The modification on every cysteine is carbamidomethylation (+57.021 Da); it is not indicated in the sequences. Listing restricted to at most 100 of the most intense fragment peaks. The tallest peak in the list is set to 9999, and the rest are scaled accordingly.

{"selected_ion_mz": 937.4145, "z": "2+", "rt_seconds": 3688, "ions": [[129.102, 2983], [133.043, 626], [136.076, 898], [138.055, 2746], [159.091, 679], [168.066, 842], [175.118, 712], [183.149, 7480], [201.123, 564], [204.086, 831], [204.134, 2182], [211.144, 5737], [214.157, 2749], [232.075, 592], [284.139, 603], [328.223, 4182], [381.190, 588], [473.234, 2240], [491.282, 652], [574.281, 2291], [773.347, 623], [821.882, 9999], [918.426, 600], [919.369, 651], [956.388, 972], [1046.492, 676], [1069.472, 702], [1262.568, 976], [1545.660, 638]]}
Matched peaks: 129.102: y1-H2O | 133.043: imm(C(cam)) | 159.091: imm(W) | 204.134: y2 | 232.075: b2 | 381.190: PPW internal | 473.234: y5 | 574.281: y6 | 773.347: y15++ | 821.882: y16++ | 918.426: y9 | 956.388: b9 | 1046.492: y11 | 1262.568: y13
Best hit: ACPPWSEGACAITGPDGK - probable
Chemical formula: C79H120N22O27S2
Monoisotopic mass: 1872.8135 Da
Precursor error: +0.5 ppm
Backbone bonds with an ion: 8 of 17
From protein: MRH domain-containing protein (DPMN_052498, A0A9D4CJT2)
Residues: 45-62
Measured neutral mass: 1872.814 Da

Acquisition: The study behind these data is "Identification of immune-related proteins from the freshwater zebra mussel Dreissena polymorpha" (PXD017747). In terms of species, the sample is from Dreissena polymorpha. Hemolymph centrifuged into hemocytes (Tri-reagent extraction) and plasma (acetone precipitation); short SDS-PAGE migration, single band, trypsin digestion; nanoLC C18 90 min gradient, Q Exactive HF data-dependent Top20, spectral counting. Digestion was done with trypsin. Data were collected on Q Exactive HF.